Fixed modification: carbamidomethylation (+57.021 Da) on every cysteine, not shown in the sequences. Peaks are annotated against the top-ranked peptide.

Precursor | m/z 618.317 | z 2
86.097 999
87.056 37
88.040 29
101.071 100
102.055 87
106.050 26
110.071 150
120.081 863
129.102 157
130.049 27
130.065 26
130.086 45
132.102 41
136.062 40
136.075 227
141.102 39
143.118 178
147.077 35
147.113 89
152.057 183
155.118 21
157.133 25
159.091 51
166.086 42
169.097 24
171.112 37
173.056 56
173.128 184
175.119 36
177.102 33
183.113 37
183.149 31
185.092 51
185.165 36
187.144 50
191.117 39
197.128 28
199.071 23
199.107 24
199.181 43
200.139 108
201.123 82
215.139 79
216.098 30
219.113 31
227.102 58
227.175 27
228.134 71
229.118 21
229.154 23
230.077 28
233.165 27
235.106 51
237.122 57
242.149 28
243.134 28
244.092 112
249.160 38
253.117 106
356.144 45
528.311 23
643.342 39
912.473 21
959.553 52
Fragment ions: 106.050 -> y1 +S; 253.117 -> y2 +F; 173.056 -> b2 +DG; 244.092 -> b3 +A; 912.473 -> b9; 235.106 -> y2-H2O; 88.040 -> a1; 216.098 -> a3; 143.118 -> VA-CO internal; 171.112 -> VA internal; 187.144 -> LT-CO internal; 191.117 -> AF-CO internal; 197.128 -> LT-H2O internal; 200.139 -> LN-CO internal; 215.139 -> LT internal; 219.113 -> AF internal; 228.134 -> LN internal; 242.149 -> QL internal; 86.097 -> imm(L/I); 87.056 -> imm(N); 101.071 -> imm(Q); 120.081 -> imm(F)
First choice: DGALTQLNVAFS (long shot, 35%)

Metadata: organism=Mus musculus. Proteolysis: trypsin. MS/MS acquired on timsTOF. Multiply charged fragments may be listed at their singly charged m/z, since the data were charge-deconvoluted.